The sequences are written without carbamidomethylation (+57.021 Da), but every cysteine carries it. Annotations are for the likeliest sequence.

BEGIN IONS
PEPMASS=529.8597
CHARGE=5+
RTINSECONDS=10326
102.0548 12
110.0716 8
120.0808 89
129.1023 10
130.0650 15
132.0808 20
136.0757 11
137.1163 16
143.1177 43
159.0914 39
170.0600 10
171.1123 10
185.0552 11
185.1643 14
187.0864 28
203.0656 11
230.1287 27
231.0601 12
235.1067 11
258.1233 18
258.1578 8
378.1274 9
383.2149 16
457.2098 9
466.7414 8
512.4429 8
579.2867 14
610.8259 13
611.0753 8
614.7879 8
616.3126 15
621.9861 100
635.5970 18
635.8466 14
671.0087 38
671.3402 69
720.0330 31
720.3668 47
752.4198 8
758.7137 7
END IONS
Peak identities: 621.9861 y16 3+, 120.0808 Imm-F, 671.3402 y17 3+ 13C, 720.3668 y18 3+ 13C, 159.0914 Imm-W, 671.0087 y17 3+, 720.0330 y18 3+, 230.1287 a2, 258.1233 b2, 383.2149 y6 2+, 231.0601 int DD, 185.0552 int SD-H2O, 203.0656 int SD, 129.1023 y1-H2O, 378.1274 int DDF
Top candidate: AWDDFFPGSDRFARPDFRDISK
Chance of being right: 0.60
Other candidates: something unlisted - 0.40
Measured neutral mass: 2644.262 Da

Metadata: In terms of species, the sample is from Homo sapiens. Experimental condition: material: prostate tissue (FFPE radical prostatectomy); extract: whole cell protein extract, SAX fractionated; method: Super-SILAC spike-in reference, Q Exactive. Proteins were digested with trypsin. Fragmentation by HCD.